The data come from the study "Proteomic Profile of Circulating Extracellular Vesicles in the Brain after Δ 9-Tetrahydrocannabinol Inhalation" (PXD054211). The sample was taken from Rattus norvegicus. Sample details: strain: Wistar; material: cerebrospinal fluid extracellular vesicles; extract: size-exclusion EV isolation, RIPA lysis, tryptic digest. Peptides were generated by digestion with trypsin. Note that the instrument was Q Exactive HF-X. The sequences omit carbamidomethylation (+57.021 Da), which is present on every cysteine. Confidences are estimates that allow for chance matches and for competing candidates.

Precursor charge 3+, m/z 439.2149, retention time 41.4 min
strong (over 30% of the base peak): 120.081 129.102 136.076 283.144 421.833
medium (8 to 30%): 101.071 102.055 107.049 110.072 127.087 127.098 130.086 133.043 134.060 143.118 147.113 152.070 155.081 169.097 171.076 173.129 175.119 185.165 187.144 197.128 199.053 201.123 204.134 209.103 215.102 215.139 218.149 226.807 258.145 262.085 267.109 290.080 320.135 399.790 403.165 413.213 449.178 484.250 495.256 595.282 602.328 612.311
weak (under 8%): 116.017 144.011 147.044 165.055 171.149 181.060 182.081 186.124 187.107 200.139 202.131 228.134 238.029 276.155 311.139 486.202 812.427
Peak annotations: 147.113 is y1; 276.155 is y2; 413.213 is y3; 484.250 is y4; 612.311 is y5; 812.427 is y7; 290.080 is b2; 403.165 is b3; 129.102 is y1-H2O; 130.086 is y1-NH3; 258.145 is y2-H2O; 595.282 is y5-NH3; 486.202 is b4-H2O; 133.043 is a1; 262.085 is a2; 101.071 is immonium Q; 102.055 is immonium E; 110.072 is immonium H
Candidates, best first:
1. CELTSLQAHEK: 99%
Chemical formula: C54H90N16O20S | Calculated monoisotopic mass: 1314.6238 Da | Precursor error: -0.7 ppm | Bond coverage: 8 of 10 | Species: Rattus norvegicus | Measured neutral mass: 1314.623 Da